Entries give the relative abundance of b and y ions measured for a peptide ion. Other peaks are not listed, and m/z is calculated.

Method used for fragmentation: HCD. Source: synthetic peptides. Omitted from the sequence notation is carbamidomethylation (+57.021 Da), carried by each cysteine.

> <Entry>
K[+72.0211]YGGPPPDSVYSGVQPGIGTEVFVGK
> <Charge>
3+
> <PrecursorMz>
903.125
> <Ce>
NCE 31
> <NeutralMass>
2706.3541
147.113:5 <y1>, 204.134:28 <y2>, 211.108:1 <b3++>, 275.173:1 <y5++>, 303.203:21 <y3>, 336.671:4 <b6++>, 364.187:9 <b2>, 421.208:9 <b3>
442.711:13 <b8++>, 450.271:25 <y4>, 475.271:2 <y9++>, 478.230:12 <b4>, 486.227:12 <b9++>, 535.761:8 <b10++>, 549.340:7 <y5>, 552.308:38 <y11++>
575.282:14 <b5>, 616.338:9 <y12++>, 617.293:1 <b11++>, 660.809:2 <b12++>, 672.335:13 <b6>, 678.382:3 <y6>, 689.320:4 <b13++>, 737.899:1 <y15++>
738.854:2 <b14++>, 769.388:2 <b7>, 779.430:3 <y7>, 836.451:31 <y8>, 879.920:1 <b17++>, 884.415:6 <b8>, 949.535:8 <y9>, 971.447:18 <b9>
1006.557:21 <y10>, 1015.497:3 <b20++>, 1067.047:1 <y21++>, 1070.515:26 <b10>, 1080.018:2 <b21++>, 1103.609:100 <y11>, 1172.595:1 <y24++>, 1203.087:1 <b23++>
1231.668:11 <y12>, 1233.579:6 <b11>, 1377.632:8 <b13>, 1387.758:3 <y14>, 1474.790:2 <y15>, 1476.701:4 <b14>, 1604.759:1 <b15>, 1637.853:1 <y16>
1938.981:2 <y19>

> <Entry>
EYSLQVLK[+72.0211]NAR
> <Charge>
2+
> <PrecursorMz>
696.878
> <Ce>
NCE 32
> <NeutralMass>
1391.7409
175.119:27 <y1>, 246.156:14 <y2>, 293.113:21 <b2>, 337.203:5 <y5++>, 360.199:36 <y3>, 380.145:15 <b3>, 450.767:1 <y7++>, 493.229:7 <b4>
507.309:2 <y8++>, 560.315:45 <y4>, 609.822:1 <b10++>, 621.288:5 <b5>, 632.356:1 <y10++>, 673.399:95 <y5>, 720.356:2 <b6>, 772.468:100 <y6>
833.440:1 <b7>, 900.526:99 <y7>, 1013.610:25 <y8>, 1100.642:46 <y9>, 1263.706:1 <y10>

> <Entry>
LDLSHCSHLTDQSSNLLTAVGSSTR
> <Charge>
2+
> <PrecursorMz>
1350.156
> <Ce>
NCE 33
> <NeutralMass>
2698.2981
175.119:58 <y1>, 507.252:96 <y5>, 606.321:73 <y6>, 677.358:53 <y7>, 726.324:39 <b6>, 778.405:69 <y8>, 813.356:28 <b7>, 891.489:33 <y9>
950.415:62 <b8>, 1004.573:30 <y10>, 1063.499:41 <b9>, 1136.043:56 <y21++>, 1236.101:27 <y23++>, 1279.574:50 <b11>, 1292.680:37 <y13>, 1420.739:100 <y14>
1535.766:49 <y15>, 1636.814:84 <y16>, 1749.898:52 <y17>

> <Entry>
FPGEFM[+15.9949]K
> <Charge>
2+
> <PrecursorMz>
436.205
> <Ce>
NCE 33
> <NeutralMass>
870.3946
147.113:18 <y1>, 245.128:7 <b2>, 294.148:17 <y2>, 302.150:2 <b3>, 362.670:100 <y6++>, 431.193:19 <b4>, 441.217:18 <y3>, 570.259:8 <y4>
627.281:65 <y5>, 724.333:33 <y6>